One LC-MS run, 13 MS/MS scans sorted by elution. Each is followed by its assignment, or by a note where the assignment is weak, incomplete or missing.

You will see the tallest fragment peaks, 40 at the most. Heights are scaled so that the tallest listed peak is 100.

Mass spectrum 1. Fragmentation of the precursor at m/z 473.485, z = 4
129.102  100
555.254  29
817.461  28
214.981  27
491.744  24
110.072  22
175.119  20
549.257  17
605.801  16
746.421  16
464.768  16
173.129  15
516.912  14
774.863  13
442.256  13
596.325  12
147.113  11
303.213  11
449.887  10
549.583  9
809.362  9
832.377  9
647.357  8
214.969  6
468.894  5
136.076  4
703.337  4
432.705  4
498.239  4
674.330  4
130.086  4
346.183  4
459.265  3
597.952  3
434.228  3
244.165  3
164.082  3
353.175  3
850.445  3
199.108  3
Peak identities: y1 +R 175.12, y3 +GN 346.18, y4 +L 459.27, y5 +H 596.33, y7++ +RD 434.23, y8++ +D 491.74, y9++ +D 549.26, y10++ +I 605.80, y11++ +H 674.33, y11+++ 449.89, y12+++ +G 468.89, y14++ +GS 774.86, y14+++ 516.91, y15++ +N(+0.98) 832.38, y15+++ 555.25, y16+++ +K 597.95, immonium H 110.07
Candidate: VKN(+0.98)GSGHIDDRDHLGNR
Reliability: highly likely
Next best: nothing close
Formula: C76H123N29O28
Theoretical neutral mass: 1889.9092 Da
Backbone bonds with an ion: 13 of 16

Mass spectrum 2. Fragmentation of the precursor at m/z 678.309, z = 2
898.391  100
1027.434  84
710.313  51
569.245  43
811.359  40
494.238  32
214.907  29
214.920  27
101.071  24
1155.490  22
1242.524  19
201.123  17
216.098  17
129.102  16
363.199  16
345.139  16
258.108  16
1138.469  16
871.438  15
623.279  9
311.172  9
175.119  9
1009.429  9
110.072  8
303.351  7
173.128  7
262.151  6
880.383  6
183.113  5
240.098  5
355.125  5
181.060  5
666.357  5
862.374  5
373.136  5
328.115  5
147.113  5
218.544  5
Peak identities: no ion series assigned
Candidate: no peptide assigned

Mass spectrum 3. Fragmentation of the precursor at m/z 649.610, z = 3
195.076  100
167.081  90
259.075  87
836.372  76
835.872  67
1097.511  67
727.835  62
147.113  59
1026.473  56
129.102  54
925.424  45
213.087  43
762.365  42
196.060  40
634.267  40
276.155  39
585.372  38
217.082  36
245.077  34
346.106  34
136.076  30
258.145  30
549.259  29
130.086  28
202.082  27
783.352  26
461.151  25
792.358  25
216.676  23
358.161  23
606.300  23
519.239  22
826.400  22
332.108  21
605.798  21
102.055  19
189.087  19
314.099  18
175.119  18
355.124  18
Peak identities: no ion series assigned
Candidate: unknown

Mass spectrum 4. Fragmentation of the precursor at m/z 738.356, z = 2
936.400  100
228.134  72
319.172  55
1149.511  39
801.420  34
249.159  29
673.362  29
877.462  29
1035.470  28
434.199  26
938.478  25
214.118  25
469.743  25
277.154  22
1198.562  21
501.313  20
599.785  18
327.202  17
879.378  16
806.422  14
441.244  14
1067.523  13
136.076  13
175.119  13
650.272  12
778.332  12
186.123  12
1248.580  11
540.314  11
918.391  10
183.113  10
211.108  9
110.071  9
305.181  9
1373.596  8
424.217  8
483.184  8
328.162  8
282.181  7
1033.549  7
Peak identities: y1 +R 175.12, y4 +VQV 501.31, y6 +GD 673.36, y7 +Q 801.42, y8 +H 938.48, y8++ 469.74, y9 +E 1067.52, y10 +M 1198.56, y10++ 599.79, b2 +YI 277.15, a2 249.16, int. VQV 327.20, immonium H 110.07, immonium Y 136.08
Candidate: YIMEHQGDVQVR as its M+1 isotope
Reliability: highly likely
Next best: nothing close
Formula: C63H99N19O20S
Theoretical neutral mass: 1473.7034 Da
Backbone bonds with an ion: 7 of 11
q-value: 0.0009

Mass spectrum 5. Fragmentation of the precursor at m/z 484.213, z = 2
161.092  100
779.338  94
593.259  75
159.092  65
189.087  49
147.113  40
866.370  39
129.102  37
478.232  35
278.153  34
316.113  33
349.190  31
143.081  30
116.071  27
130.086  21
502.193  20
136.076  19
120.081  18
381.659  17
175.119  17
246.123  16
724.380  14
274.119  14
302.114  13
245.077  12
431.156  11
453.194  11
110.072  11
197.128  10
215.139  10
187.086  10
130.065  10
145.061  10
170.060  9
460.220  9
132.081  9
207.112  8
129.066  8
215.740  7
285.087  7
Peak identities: no ion series assigned
Candidate: unidentified

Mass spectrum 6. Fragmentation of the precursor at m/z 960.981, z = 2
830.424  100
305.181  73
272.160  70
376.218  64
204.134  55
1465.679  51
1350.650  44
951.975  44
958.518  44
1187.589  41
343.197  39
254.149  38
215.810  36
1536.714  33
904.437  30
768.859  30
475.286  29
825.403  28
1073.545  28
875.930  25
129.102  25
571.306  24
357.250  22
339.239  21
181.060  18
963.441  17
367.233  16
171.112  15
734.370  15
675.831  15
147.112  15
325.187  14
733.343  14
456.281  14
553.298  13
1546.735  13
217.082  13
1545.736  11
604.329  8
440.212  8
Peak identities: y1 +K 147.11, y2 +G 204.13, y3 +T 305.18, y4 +A 376.22, y10 1073.55, y11 +N 1187.59, y12 +Y 1350.65, y12++ 675.83, y13 +D 1465.68, y13++ 733.34, y14 +A 1536.71, y14++ 768.86, y15++ +L 825.40, y16++ +T 875.93, y17++ +G 904.44, b2 +IG 171.11, b3 +T 272.16, b5 +LA 456.28, b6 +D 571.31, b7 +Y 734.37, b14 1545.74, y1-H2O 129.10, b3-H2O 254.15, b4-H2O 367.23, b6-H2O 553.30, prec-H2O++ 951.98, int. GTLA 343.20, b14 M+1 1546.74
Candidate: IGTLADYNEKPE(+14.02)D(+14.02)AATGK
Reliability: less likely
Next best: IGTLADYNE(+14.02)KPED(+14.02)AATGK [less likely]; IGTLADYNEK(+14.02)PED(+14.02)AATGK [less likely]; IGTLADYNE(+14.02)KPE(+14.02)DAATGK [less likely]
The doubt is over which residue is modified.

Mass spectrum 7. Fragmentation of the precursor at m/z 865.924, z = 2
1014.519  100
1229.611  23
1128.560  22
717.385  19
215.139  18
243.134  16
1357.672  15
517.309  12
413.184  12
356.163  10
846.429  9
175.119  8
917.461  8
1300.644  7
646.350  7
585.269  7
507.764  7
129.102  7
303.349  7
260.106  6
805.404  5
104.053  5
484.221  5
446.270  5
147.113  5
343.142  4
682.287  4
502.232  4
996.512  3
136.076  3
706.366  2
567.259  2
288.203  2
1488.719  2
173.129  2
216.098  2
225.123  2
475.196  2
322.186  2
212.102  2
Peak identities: no ion series assigned
Candidate: unknown

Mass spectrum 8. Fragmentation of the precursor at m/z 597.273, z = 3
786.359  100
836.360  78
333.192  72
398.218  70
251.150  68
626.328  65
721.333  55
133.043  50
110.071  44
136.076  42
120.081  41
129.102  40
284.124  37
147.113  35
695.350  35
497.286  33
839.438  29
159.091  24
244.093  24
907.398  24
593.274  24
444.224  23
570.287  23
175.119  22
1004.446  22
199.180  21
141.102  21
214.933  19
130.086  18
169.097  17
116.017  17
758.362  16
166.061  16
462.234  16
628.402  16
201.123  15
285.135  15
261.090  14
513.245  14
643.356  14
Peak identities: y1 +K 147.11, y2 +W 333.19, y3 +E 462.23, y4 +M 593.27, y6 +GA 721.33, y7 +N(+0.98) 836.36, y8 +A 907.40, y9 +P 1004.45, b2 +IH 251.15, b3 +F 398.22, b4 +V 497.29, b5 +E 626.33, b6 +C(+57.02) 786.36, y1-H2O 129.10, y1-NH3 130.09, y3-H2O 444.22, a6 758.36, int. PA-CO 141.10, int. PA 169.10, int. AN(+0.98)G 244.09, int. ME 261.09, int. PAN(+0.98) 284.12, int. HF 285.14, int. HFVE 513.25, immonium H 110.07, immonium F 120.08, immonium C(cam) 133.04, immonium W 159.09
Candidate: IHFVEC(+57.02)PAN(+0.98)GAMEWK
Reliability: almost certain
Next best: nothing close
Formula: C80H116N20O23S2
Theoretical neutral mass: 1788.7964 Da
Backbone bonds with an ion: 12 of 14
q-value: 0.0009

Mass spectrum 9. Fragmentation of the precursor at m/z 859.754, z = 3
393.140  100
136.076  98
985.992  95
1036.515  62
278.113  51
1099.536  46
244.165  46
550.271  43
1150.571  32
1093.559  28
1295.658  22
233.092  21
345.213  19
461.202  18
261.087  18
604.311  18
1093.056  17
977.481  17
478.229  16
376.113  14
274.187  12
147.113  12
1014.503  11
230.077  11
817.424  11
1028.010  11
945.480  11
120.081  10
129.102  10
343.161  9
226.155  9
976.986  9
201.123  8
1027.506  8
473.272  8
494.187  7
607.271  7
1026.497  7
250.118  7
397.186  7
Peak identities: y1 +K 147.11, y2 +P 244.17, y3 +T 345.21, y4 +Q 473.27, y5 +M 604.31, y18++ 1036.52, y19++ +I 1093.06, y20++ +D 1150.57, b2 +YN 278.11, b3 +D 393.14, y1-H2O 129.10, y2-H2O 226.16, y18-H2O++ 1027.51, y18-NH3++ 1028.01, b2-NH3 261.09, b3-NH3 376.11, a2 250.12, int. ND 230.08, int. NDI 343.16, immonium Y 136.08, y19++ M+1 1093.56
Candidate: YNDIVPALR(+14.02)EEC(+57.02)GVQNTMQTPK
Reliability: less likely
Next best: YNDIVPALRE(+14.02)EC(+57.02)GVQNTMQTPK [less likely]; YNDIVPALREE(+14.02)C(+57.02)GVQNTMQTPK [less likely]
The doubt is over which residue is modified.

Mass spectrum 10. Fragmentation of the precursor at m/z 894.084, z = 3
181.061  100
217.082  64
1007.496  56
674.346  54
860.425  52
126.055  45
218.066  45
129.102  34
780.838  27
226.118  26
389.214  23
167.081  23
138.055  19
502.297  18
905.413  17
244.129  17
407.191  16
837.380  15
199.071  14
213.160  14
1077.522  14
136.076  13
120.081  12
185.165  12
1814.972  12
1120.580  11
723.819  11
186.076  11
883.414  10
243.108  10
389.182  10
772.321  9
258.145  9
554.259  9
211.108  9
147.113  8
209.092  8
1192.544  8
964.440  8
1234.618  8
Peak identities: y1 +K 147.11, y8 1007.50, y9 +I 1120.58, y10 +N 1234.62, b2 +DK 244.13, b3 +Y 407.19, b4 +F 554.26, b7 +VDH 905.41, b12++ 723.82, b13++ +N 780.84, b14++ +I 837.38, y1-H2O 129.10, b2-H2O 226.12, b3-H2O 389.18, b13-NH3++ 772.32, immonium F 120.08, immonium Y 136.08
Candidate: DKYFVDHPDSNQNISW(+31.99)GDINRK
Reliability: less likely
Next best: nothing close

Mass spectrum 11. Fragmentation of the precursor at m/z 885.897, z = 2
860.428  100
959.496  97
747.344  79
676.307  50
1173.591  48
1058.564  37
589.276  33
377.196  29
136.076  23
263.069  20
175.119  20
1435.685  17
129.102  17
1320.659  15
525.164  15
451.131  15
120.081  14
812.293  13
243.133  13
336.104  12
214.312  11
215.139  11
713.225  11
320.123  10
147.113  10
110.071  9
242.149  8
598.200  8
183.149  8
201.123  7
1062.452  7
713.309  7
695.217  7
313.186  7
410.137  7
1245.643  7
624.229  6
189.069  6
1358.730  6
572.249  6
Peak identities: y1 +R 175.12, y3 +AM 377.20, y5 +PD 589.28, y6 +S 676.31, y7 +A 747.34, y8 +I 860.43, y9 +V 959.50, y10 +V 1058.56, y11 +D 1173.59, y12 +F 1320.66, y13 +D 1435.69, b2 +GM 189.07, b3 +M(+15.99) 336.10, b4 +D 451.13, b5 +F 598.20, b6 +D 713.23, b7 +V 812.29, y5-NH3 572.25, b6-H2O 695.22, int. M(+15.99)D 263.07, int. M(+15.99)DF 410.14, int. M(+15.99)DFD 525.16, immonium F 120.08
Candidate: GMM(+15.99)DFDVVIASPDAMR
Reliability: highly likely
Next best: nothing close
Formula: C74H119N19O25S3
Theoretical neutral mass: 1769.7787 Da
Backbone bonds with an ion: 12 of 15
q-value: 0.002

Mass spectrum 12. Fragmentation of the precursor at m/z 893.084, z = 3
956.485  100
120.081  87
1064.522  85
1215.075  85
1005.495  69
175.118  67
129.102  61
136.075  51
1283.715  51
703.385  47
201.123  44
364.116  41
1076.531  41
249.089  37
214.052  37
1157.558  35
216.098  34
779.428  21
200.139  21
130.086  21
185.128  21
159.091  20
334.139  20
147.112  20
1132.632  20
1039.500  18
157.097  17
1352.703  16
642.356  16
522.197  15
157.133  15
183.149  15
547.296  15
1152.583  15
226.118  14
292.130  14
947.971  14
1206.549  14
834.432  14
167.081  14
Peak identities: y1 +R 175.12, y5 547.30, y7 +GV 703.39, y8 +M 834.43, y10 +GN 1005.50, y11 +A 1076.53, y18++ 956.49, y20++ +SE 1064.52, y21++ +W 1157.56, y22++ +D 1215.08, b2 +TM(+15.99) 249.09, b3 +D 364.12, y18-NH3++ 947.97, y22-NH3++ 1206.55, int. GV-CO 129.10, int. GV 157.10, int. LA-CO 157.13, int. LA 185.13, int. AGP 226.12, immonium F 120.08, immonium W 159.09
Candidate: TM(+15.99)DWSEPRPEWGLAGNMGVFAGPR
Reliability: highly likely
Next best: nothing close
Formula: C118H173N33O35S2
Theoretical neutral mass: 2676.2213 Da
Backbone bonds with an ion: 10 of 23
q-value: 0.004

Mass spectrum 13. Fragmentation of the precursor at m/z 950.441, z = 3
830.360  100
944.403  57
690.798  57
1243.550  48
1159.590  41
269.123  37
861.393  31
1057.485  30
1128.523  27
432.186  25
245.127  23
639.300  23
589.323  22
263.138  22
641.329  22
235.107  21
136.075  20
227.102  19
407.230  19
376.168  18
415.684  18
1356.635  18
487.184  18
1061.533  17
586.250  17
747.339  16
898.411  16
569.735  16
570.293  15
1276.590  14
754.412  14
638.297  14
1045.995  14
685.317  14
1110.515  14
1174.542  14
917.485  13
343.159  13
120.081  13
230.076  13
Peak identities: y7 830.36, y7++ 415.68, y8 +N 944.40, y9 +L 1057.49, y10 +A 1128.52, y11 +D 1243.55, y12 +I 1356.64, y20++ 1174.54, y23+++ +PTM(+15.99) 898.41, y5-H2O 586.25, y10-H2O 1110.52
Candidate: VGPTM(+15.99)EEDELIQLIDALNPENEEGR with a sodium ion in place of a proton (+21.982 Da) (unlocalised)
Reliability: less likely
Next best: nothing close

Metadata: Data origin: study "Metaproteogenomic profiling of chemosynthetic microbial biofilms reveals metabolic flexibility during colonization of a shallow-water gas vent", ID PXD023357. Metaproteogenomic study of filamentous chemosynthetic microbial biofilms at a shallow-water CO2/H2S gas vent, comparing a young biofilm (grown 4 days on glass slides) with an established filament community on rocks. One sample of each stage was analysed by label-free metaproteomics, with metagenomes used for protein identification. Experimental condition: organism: microbial mat metagenome (Epsilon- and Gammaproteobacteria); material: filamentous microbial biofilm; setting: shallow-water marine gas vent, about 3 m depth; extract: total protein, Laemmli buffer and urea, in-gel trypsin digest; method: label-free nanoLC-MS/MS, C18, Q Exactive HF, data-dependent acquisition. Proteolytic enzyme: trypsin.